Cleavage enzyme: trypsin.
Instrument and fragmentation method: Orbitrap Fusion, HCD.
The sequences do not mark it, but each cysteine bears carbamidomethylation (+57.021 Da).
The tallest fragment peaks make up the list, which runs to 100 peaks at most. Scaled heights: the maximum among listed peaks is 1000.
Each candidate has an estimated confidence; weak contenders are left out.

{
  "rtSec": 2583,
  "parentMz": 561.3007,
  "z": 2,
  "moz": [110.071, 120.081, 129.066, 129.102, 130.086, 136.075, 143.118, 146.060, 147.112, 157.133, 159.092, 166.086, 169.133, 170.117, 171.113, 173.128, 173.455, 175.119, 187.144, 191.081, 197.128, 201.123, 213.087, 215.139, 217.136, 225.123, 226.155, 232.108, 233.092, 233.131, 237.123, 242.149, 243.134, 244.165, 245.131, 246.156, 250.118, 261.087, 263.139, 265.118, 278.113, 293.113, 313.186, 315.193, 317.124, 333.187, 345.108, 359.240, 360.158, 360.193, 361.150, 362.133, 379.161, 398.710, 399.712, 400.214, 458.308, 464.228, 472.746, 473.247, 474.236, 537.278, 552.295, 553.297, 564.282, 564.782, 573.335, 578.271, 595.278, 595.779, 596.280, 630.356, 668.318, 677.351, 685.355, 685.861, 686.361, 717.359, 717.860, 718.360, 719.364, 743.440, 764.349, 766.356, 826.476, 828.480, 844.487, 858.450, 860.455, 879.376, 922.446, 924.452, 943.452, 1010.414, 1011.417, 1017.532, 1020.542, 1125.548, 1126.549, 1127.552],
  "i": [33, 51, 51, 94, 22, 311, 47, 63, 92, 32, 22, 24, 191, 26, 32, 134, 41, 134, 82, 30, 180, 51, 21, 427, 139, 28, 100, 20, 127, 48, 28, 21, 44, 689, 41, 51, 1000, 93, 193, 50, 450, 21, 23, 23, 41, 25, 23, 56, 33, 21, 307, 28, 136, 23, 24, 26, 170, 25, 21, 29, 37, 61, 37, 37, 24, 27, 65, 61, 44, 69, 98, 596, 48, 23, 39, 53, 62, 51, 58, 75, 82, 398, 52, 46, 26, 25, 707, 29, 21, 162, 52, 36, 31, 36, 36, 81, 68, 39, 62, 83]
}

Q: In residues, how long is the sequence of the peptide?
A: Residue count: 10.

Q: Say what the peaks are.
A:
  136.075 immonium Y
  143.118 IG-CO internal
  171.113 IG internal
  175.119 y1
  187.144 TI-CO internal
  197.128 TI-H2O internal
  215.139 TI internal
  237.123 YT-CO internal
  246.156 y2
  250.118 a2
  261.087 b2-NH3
  265.118 YT internal
  278.113 b2
  359.240 y3
  361.150 b3-H2O
  362.133 b3-NH3
  379.161 b3
  458.308 y4
  474.236 b4-H2O
  552.295 precursor-H2O^2
  573.335 y5
  630.356 y6
  743.440 y7
  826.476 y8-H2O
  844.487 y8

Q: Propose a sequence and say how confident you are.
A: NYTIGDVIAR (prob. 99%)

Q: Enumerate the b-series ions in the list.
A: b2 and b3.

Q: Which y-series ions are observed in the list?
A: y1, y2, y3, y4, y5, y6, y7 and y8.